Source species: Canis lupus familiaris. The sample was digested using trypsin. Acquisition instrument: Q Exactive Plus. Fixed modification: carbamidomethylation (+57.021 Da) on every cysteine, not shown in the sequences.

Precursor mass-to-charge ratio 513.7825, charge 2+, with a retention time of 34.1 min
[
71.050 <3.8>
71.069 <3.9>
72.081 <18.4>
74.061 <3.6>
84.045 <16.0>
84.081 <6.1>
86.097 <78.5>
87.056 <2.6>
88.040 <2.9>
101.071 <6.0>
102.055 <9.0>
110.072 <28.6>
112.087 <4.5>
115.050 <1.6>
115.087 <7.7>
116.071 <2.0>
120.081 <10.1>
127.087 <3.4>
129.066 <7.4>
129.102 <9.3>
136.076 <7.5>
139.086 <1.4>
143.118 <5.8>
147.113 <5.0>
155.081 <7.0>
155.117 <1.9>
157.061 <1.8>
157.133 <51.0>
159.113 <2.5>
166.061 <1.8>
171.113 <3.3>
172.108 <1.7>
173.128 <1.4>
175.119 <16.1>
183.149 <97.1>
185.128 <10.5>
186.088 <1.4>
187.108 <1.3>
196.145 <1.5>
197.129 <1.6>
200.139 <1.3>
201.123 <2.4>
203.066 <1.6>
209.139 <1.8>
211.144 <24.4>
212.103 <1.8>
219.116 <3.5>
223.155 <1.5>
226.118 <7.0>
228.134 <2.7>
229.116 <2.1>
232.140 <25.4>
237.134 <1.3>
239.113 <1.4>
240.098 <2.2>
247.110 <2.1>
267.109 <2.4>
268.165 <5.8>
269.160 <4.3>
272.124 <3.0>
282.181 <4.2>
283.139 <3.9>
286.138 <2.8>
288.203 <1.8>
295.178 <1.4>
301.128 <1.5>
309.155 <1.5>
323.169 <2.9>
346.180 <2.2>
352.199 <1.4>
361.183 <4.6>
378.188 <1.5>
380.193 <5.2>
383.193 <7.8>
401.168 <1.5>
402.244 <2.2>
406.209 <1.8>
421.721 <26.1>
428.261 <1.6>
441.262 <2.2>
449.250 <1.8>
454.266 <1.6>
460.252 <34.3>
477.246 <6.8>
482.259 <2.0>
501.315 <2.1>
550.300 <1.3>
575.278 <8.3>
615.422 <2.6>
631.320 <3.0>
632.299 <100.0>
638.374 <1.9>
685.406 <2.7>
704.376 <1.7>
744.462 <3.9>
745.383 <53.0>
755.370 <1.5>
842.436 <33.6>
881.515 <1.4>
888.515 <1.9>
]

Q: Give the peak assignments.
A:
175.119  y1
232.140  y2
361.183  y3
460.252  y4
575.278  y5
632.299  y6
745.383  y7
842.436  y8
421.721  y8^2+
185.128  b2
282.181  b3
157.133  a2
143.118  internal-LG-28
171.113  internal-LG
183.149  internal-LP-28
201.123  internal-VE-28
211.144  internal-LP
229.116  internal-VE
268.165  internal-PLG
272.124  internal-GDV
286.138  internal-LGD
383.193  internal-PLGD
401.168  internal-GDVE
482.259  internal-PLGDV
72.081  imm. V
84.045  imm. E-18
86.097  imm. L/I
88.040  imm. D
102.055  imm. E
112.087  imm. R-17

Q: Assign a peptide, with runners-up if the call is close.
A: ALPLGDVEGR
Est. probability: 0.99

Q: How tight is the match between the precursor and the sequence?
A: Expected m/z 513.7826; deviation -0.1 ppm.

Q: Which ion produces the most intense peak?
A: m/z 632.299 corresponds to y6, i.e. the last 6 residues (GDVEGR), charge 1+.

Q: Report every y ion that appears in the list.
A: y1, y2, y3, y4, y5, y6, y7 and y8.

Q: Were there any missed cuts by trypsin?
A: Zero.